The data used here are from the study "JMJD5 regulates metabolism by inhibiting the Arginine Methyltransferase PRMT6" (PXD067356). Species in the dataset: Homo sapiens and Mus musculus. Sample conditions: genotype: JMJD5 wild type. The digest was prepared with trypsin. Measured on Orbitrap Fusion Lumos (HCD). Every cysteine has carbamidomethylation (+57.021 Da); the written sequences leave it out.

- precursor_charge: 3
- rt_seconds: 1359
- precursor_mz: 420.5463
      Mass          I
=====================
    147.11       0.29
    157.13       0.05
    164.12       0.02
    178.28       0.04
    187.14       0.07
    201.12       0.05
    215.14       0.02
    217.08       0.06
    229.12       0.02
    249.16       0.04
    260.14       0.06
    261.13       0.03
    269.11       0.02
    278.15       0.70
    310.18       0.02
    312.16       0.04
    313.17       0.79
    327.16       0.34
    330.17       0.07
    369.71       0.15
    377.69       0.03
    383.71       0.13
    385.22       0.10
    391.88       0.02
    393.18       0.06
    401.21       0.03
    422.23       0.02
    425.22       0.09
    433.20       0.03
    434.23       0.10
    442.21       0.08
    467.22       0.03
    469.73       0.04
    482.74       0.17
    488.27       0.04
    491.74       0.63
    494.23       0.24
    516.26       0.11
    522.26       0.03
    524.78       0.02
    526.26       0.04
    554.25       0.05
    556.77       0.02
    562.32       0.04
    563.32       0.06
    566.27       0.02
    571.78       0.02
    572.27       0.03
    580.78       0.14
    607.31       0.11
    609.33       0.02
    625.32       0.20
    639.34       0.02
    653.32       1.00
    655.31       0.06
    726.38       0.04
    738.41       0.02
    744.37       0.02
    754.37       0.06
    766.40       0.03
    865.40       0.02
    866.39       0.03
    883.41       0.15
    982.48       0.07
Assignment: VERMHITDMK
Assignment confidence: secure, 99%
PTMs: none
Precursor error: +0.7 ppm
Intensity explained: 72%
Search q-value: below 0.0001
From protein: NADH dehydrogenase [ubiquinone] 1 alpha subcomplex subunit 9, mitochondrial (NDUFA9, Q16795)
Residues: 319-328
Precursor neutral mass: 1258.617 Da
Fragment assignments:
147.11 → y1
187.14 → internal-IT-28
201.12 → a2
215.14 → internal-IT
217.08 → internal-TD
229.12 → b2
260.14 → y2-18
261.13 → y2-17
269.11 → internal-MH
278.15 → y2
312.16 → internal-ITD-18
327.16 → b5^2+
330.17 → internal-ITD
383.71 → b6^2+
385.22 → b3
393.18 → y3
425.22 → b7-18^2+
434.23 → b7^2+
467.22 → internal-HITD
482.74 → b8-18^2+
488.27 → a4
491.74 → b8^2+
494.23 → y4
516.26 → b4
554.25 → internal-ERMH
571.78 → y9-18^2+
572.27 → y9-17^2+
580.78 → y9^2+
607.31 → y5
625.32 → a5
653.32 → b5
738.41 → a6
744.37 → y6
766.40 → b6
982.48 → b8